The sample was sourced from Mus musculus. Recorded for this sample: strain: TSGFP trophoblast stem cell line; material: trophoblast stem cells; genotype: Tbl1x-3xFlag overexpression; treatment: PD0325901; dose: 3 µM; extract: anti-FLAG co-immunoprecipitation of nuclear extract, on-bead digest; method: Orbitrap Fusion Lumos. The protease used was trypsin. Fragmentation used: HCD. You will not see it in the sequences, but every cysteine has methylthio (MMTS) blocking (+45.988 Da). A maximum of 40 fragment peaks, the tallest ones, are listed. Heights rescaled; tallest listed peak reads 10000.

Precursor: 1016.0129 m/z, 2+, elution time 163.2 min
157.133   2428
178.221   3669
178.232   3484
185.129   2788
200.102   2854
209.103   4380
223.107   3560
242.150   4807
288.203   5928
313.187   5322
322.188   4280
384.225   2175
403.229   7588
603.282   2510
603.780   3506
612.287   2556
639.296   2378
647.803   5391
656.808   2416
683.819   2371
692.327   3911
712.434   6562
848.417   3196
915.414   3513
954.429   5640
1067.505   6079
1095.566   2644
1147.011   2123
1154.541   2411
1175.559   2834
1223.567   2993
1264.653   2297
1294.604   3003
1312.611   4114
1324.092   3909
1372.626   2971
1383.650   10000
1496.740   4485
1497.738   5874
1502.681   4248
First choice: AHISSQNSELSSAALQALGF (99%)
Calculated monoisotopic mass: 2030.0069 Da
Matched intensity: 62%
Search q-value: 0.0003
Neutral mass: 2030.011 Da
Specificity: one end was not made by the enzyme
Order not shown by the fragments: A1-H2, S4-E9, S12-A13, Q16-A17, G19-F20
Ion assignments: internal-AL-CO = 157.13, internal-AL = 185.13, internal-QA = 200.10, b2 = 209.10, y2 = 223.11, internal-LQ = 242.15, internal-ALQ = 313.19, b3 = 322.19, internal-AALQ = 384.23, b12-H2O++ = 612.29, b13-H2O++ = 647.80, b13++ = 656.81, b14-NH3++ = 683.82, b14++ = 692.33, b17++ = 848.42, b9 = 954.43, b10 = 1067.51, b11 = 1154.54, b12-H2O = 1223.57, b13-H2O = 1294.60, b13 = 1312.61, b14 = 1383.65, b15 = 1496.74, b15 isotope = 1497.74